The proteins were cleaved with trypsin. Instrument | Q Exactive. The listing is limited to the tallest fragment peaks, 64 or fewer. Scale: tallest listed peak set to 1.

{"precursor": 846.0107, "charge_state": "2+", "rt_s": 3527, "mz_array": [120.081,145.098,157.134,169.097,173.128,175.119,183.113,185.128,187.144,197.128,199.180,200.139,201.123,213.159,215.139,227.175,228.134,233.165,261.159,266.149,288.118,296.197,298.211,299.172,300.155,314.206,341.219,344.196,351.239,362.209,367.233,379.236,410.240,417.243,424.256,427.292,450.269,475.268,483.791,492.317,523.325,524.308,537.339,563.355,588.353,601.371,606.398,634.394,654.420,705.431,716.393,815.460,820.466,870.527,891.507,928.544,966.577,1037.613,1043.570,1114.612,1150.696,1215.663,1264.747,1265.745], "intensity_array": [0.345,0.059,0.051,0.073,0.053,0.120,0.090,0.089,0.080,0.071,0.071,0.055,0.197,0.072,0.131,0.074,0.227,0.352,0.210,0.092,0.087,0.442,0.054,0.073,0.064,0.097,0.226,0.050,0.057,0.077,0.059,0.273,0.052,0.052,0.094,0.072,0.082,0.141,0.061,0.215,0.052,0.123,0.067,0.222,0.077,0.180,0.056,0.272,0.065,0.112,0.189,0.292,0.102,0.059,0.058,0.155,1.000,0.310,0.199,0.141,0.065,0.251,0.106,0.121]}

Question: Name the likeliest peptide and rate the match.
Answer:
#1 VTILNLAPPAIIAAWK (confidence 90%)

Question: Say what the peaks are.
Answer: 173.128 a2, 183.113 b2-H2O, 201.123 b2, 266.149 internal-APP, 296.197 b3-H2O, 298.211 internal-AII, 299.172 internal-NLA, 314.206 b3, 341.219 internal-ILN, 379.236 internal-LAPP, 427.292 b4, 475.268 y4, 483.791 y9++, 492.317 internal-PPAII, 523.325 b5-H2O, 524.308 b5-NH3, 537.339 internal-PAIIAA, 563.355 internal-PPAIIA, 588.353 y5, 654.420 b6, 966.577 y9, 1037.613 y10, 1150.696 y11, 1264.747 y12, 1265.745 y12 M+1

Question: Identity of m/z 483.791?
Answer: That peak, m/z 483.791, is y9++: the last 9 residues (PPAIIAAWK), charge 2+.